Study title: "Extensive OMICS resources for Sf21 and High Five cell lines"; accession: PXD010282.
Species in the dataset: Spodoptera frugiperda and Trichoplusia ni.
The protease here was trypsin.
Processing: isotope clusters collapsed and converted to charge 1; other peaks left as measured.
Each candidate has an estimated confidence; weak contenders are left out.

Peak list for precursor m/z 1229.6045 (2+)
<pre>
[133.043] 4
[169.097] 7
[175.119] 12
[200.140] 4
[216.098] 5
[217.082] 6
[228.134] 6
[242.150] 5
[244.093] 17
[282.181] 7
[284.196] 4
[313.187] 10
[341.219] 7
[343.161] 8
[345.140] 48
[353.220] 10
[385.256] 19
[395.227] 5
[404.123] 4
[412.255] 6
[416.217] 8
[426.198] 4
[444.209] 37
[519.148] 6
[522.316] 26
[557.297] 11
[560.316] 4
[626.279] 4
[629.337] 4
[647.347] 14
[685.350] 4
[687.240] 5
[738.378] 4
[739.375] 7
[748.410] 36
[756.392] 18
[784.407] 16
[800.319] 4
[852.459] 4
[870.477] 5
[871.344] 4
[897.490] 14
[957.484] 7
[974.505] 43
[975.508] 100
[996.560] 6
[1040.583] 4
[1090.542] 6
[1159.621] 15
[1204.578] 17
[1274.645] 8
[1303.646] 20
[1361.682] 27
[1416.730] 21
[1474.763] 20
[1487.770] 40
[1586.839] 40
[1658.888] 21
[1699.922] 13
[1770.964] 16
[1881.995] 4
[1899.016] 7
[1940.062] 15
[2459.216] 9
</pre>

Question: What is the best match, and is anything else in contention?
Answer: NEC(+57.02)DPALALLSDYVLHSSANLR [0.99]

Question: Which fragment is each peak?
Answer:
133.043 immonium C(cam)
175.119 y1+
216.098 a2+
244.093 b2+
282.181 int. PAL
353.220 int. PALA
404.123 b3+
519.148 b4+
560.316 y5+
629.337 y6-H2O+
647.347 y6+
687.240 b6+
784.407 y7+
800.319 b7+
897.490 y8+
996.560 y9+
1159.621 y10+
1274.645 y11+
1361.682 y12+
1474.763 y13+
1658.888 y15+
1940.062 y18+

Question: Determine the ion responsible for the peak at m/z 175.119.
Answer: The peak at m/z 175.119 is y1+: the last residue (R), charge 1+.